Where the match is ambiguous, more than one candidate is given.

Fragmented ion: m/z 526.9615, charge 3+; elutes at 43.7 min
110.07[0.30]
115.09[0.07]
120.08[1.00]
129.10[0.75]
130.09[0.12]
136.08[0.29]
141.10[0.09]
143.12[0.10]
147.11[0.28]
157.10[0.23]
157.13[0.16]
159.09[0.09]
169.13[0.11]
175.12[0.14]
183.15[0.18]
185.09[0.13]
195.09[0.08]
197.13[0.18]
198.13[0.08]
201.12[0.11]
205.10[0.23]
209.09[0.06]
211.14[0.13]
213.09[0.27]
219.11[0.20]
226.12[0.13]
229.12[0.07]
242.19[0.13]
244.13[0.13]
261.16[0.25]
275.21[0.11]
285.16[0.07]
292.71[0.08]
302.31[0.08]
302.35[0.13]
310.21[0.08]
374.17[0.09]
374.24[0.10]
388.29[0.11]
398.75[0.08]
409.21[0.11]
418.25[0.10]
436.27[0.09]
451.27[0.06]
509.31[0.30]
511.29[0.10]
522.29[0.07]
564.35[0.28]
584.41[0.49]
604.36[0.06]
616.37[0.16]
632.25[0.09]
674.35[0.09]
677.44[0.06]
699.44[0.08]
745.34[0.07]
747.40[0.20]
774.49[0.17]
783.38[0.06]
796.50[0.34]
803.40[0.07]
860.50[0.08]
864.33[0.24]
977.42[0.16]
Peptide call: HGKLPADLMELLNK - near certain, 99%
Modifications: none
Chemical formula: C70H119N19O20S
Calculated mass: 1577.8599 Da
Explained intensity: 26%
Backbone bonds with an ion: 9 of 13
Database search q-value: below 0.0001
Precursor neutral mass: 1577.863 Da
Residues the ladder does not order: H1-G2, K3-L4, P5-A6, E10-L11
Fragment ions: 110.07 is immonium H | 129.10 is y1-H2O | 130.09 is y1-NH3 | 147.11 is y1 | 195.09 is b2 | 244.13 is y2-NH3 | 261.16 is y2 | 374.24 is y3 | 418.25 is b4-H2O | 436.27 is b4 | 604.36 is b6 | 616.37 is y5 | 747.40 is y6 | 860.50 is y7

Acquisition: The sample comes from Giardia duodenalis assemblage B. Recorded for this sample: strain: WBC6; material: trophozoites; genotype: wild type (untransfected); medium: modified TYI-S-33. Proteins were subjected to digestion with trypsin. These are HCD spectra acquired on Q Exactive HF.